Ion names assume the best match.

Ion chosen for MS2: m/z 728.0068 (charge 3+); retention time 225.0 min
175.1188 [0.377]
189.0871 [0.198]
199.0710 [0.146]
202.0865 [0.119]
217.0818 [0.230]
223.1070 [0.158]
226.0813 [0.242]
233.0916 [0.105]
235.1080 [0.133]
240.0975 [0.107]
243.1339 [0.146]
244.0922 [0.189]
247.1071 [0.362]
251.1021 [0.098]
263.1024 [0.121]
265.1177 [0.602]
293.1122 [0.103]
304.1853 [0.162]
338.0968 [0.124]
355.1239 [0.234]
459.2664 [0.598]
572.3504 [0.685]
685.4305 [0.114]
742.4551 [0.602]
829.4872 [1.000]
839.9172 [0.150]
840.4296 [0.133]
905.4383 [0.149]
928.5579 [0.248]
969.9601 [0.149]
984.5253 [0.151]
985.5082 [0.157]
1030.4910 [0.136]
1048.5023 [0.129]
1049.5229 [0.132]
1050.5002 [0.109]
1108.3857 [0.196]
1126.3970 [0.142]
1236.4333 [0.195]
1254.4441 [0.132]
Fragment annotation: 175.1188 is y1+ +R; 459.2664 is y4+ +GNL; 572.3504 is y5+ +I; 685.4305 is y6+ +I; 742.4551 is y7+ +G; 829.4872 is y8+ +S; 928.5579 is y9+ +V; 839.9172 is y15++; 905.4383 is y16++ +M; 969.9601 is y17++ +E; 244.0922 is b2+ +EN; 1126.3970 is b9+; 1254.4441 is b10+ +Q; 226.0813 is b2-H2O+; 355.1239 is b3-H2O+; 1108.3857 is b9-H2O+; 1236.4333 is b10-H2O+; 243.1339 is int(LE)
Best hit: ENEMDENLEQVSGIIGNLR and a sodium ion in place of a proton (+21.982 Da), position not fixed by the fragments
ID confidence: very likely
Next best: none close

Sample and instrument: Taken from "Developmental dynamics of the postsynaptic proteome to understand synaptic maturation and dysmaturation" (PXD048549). The study covers Callithrix jacchus and Mus musculus. Postsynaptic density purified by differential and sucrose gradient centrifugation; reduction, carboxymethylation, desalting, trypsin digestion; nano-LC C18 250 min gradient on Q Exactive HF-X, positive mode, top-10 data-dependent acquisition, label-free quantification. Sample details: health: normal; time: adult; extract: postsynaptic density fraction. Protein digestion was performed with trypsin. MS/MS on Q Exactive HF-X, fragmentation by HCD.